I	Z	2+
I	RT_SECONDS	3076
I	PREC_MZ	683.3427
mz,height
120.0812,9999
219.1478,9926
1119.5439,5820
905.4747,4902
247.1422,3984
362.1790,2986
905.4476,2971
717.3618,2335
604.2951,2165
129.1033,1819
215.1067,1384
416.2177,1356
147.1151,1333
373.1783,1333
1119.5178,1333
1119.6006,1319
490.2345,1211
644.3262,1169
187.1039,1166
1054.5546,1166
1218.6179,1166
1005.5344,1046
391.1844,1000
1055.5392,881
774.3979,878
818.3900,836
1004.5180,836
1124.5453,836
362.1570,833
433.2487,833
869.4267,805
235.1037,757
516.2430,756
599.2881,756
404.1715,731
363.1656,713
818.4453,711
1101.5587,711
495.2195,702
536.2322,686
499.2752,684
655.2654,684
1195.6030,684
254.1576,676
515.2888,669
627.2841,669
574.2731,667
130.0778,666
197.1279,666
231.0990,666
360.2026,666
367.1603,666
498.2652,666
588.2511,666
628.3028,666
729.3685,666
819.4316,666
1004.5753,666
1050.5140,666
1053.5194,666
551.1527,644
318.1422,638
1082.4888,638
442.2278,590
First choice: FVDVSTLNVEDK
Reliability: 0.99
Molecular formula: C60H96N14O22
Calculated monoisotopic mass: 1364.6824 Da
Error: -8.4 ppm
Bond coverage: 8 of 11
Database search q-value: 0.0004
Residues whose order the peaks leave open: S5-T6, N8-V9, E10-D11
Fragment matches:
  147.1151 y1
  391.1844 y3
  604.2951 y5
  717.3618 y6
  905.4476 y8
  1004.5180 y9
  1119.5439 y10
  1218.6179 y11
  247.1422 b2
  129.1033 y1-H2O
  373.1783 y3-H2O
  1101.5587 y10-H2O
  219.1478 a2
  120.0812 F immonium

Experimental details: Species listed for the study: Pan troglodytes and Pongo pygmaeus. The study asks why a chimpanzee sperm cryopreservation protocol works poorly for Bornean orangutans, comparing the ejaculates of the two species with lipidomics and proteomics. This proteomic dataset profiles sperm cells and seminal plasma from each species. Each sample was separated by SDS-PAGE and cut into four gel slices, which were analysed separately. The protease here was trypsin. Run on Orbitrap Fusion.